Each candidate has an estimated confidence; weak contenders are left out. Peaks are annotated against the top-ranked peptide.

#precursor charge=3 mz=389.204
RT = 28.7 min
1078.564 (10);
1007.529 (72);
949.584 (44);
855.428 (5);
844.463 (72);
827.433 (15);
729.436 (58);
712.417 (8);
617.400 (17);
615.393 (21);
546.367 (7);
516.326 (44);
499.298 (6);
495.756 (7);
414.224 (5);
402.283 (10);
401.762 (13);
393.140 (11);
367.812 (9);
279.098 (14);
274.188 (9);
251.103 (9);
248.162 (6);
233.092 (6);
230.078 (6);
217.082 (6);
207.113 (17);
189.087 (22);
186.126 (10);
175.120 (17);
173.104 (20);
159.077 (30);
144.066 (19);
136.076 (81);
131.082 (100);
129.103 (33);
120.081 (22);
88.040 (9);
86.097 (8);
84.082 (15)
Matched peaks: 131.08 a(2), 136.08 Y immonium, 844.46 y(7), 1007.53 y(8), 729.44 y(6), 516.33 y(4), 159.08 b(2), 615.39 y(5), 175.12 y(1), 84.08 K-NH3 immonium, 827.43 y(7)-NH3, 279.10 internal YD, 393.14 internal YDN, 1078.56 y(9), 402.28 y(3), 88.04 D immonium, 274.19 y(2), 251.10 internal YD-CO, 712.42 y(6)-NH3, 495.76 y(8)-NH3(2+), 230.08 internal DN, 499.30 y(4)-NH3, 414.22 y(7)-NH3(2+)
Proposed sequence: SAYDNVNKVR
P(correct): 99%
Modifications: none
Calculated mass: 1164.5887 Da
Share of listed intensity explained: 70%
Backbone bonds with an ion: 9 of 9
Protein's organism: Homo sapiens

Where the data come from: The sample analysed here came from Homo sapiens. Experimental condition: extract: MHC class I immunoprecipitated peptides. Proteolytic digestion was not part of the sample preparation. MS used: orbitrap.